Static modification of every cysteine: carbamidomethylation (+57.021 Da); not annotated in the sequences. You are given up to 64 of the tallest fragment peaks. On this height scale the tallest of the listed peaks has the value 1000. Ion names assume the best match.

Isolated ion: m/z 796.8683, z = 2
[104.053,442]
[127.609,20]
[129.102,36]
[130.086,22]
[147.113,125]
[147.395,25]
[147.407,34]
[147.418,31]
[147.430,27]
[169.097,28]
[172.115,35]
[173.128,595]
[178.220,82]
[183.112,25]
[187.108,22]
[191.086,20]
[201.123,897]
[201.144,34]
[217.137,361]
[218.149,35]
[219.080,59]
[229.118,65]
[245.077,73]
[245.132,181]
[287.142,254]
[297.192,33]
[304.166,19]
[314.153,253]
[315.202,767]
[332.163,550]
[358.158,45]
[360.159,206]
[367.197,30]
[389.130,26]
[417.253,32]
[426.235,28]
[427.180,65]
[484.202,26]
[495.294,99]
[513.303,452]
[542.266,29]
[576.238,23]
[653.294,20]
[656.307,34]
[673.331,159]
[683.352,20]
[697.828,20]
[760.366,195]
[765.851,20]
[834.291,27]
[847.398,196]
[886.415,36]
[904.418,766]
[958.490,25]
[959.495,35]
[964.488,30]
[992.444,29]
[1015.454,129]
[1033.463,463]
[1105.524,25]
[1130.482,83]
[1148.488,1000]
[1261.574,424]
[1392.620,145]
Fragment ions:
104.053 → immonium M
129.102 → y1-H2O
130.086 → y1-NH3
147.113 → y1
169.097 → int PA
173.128 → a2
183.112 → b2-H2O
201.123 → b2
217.137 → int LM-CO
218.149 → y2
229.118 → int LD
245.077 → int DE
245.132 → int LM
297.192 → y3-H2O
304.166 → a3
314.153 → b3-H2O
315.202 → y3
332.163 → b3
358.158 → int LDE
360.159 → int MLD
367.197 → int PTPA
389.130 → int DEGS
495.294 → y5-H2O
513.303 → y5
542.266 → b5-H2O
656.307 → y6-NH3
673.331 → y6
760.366 → y7
847.398 → y8
886.415 → y9-H2O
904.418 → y9
1015.454 → y10-H2O
1033.463 → y10
1130.482 → y11-H2O
1148.488 → y11
1261.574 → y12
1392.620 → y13
Best match: SLMLDEGSSCPTPAK (very strong)
Modified residues: only the fixed ones | Molecular formula: C65H109N17O25S2 | Monoisotopic mass: 1591.7222 Da | Share of listed intensity explained: 89% | Cleavages seen: 12 of 14 | Residues the ladder does not order: S1-L2, P11-T12

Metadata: Conditions of this sample: run type: standard; material: synthetic tryptic peptide pool. Fragmentation by HCD; spectra measured on Orbitrap Fusion ETD. Sample: chemically synthesised peptides.